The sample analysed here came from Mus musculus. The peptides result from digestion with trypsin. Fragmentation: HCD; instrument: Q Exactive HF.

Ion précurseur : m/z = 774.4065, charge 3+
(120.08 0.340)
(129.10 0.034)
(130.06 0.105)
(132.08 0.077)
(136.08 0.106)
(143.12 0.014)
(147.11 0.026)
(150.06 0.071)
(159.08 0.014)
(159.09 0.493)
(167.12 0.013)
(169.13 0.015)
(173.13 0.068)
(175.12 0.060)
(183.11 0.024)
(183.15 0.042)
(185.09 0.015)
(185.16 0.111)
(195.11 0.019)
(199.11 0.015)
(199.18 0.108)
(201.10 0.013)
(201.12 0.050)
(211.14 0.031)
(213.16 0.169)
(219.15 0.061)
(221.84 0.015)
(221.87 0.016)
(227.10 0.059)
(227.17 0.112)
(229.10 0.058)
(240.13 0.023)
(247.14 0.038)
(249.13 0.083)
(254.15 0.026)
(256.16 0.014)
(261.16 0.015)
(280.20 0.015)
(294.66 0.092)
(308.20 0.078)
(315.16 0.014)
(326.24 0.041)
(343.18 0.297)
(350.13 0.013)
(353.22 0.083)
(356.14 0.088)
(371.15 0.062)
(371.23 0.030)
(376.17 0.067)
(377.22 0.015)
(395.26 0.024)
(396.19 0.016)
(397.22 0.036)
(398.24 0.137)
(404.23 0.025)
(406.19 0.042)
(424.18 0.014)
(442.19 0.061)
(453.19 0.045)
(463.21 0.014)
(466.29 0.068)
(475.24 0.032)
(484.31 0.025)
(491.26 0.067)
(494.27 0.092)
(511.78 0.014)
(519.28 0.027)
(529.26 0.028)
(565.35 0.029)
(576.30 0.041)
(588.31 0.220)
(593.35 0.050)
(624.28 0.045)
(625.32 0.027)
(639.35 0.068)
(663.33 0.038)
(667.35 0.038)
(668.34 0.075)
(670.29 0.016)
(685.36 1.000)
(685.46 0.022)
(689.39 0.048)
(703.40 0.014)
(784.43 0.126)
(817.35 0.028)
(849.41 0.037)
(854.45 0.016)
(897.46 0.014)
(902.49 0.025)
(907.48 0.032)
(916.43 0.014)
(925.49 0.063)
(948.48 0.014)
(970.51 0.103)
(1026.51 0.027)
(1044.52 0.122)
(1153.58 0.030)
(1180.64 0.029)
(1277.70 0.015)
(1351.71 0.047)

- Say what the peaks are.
  175.12 = y1 +R; 404.23 = y4 +GTA; 491.26 = y5 +S; 588.31 = y6 +P; 294.66 = y6 2+; 685.36 = y7 +P; 343.18 = y7 2+; 784.43 = y8 +V; 970.51 = y9 +W; 1180.64 = y11 +PL; 1277.70 = y12 +P; 639.35 = y12 2+; 227.17 = b2 +LL; 689.39 = b6; 1044.52 = b9 +PEE; 1351.71 = b12 +PPL; 667.35 = y7-H2O; 668.34 = y7-NH3; 897.46 = b8-H2O; 1026.51 = b9-H2O; 199.18 = a2; 159.08 = int GT; 167.12 = int PP-CO; 173.13 = int LS-CO; 183.11 = int LS-H2O; 183.15 = int PL-CO; 185.09 = int PS; 195.11 = int PP; 199.11 = int PE-CO; 201.12 = int LS; 211.14 = int PL; 227.10 = int PE; 308.20 = int PPL; 350.13 = int SDF; 356.14 = int PEE; 397.22 = int PLW; 453.19 = int PEEP; 494.27 = int PPLW; 593.35 = int PPLWV; 663.33 = int PEEPPL; 120.08 = immonium F; 159.09 = immonium W

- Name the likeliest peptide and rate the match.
  - LLLSDFPEEPPLWVPPSGTAR, probability 99%

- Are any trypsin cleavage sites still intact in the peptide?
  Missed cleavages: none.

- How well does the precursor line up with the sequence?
  Calculated m/z: 774.4107; error: -5.5 ppm.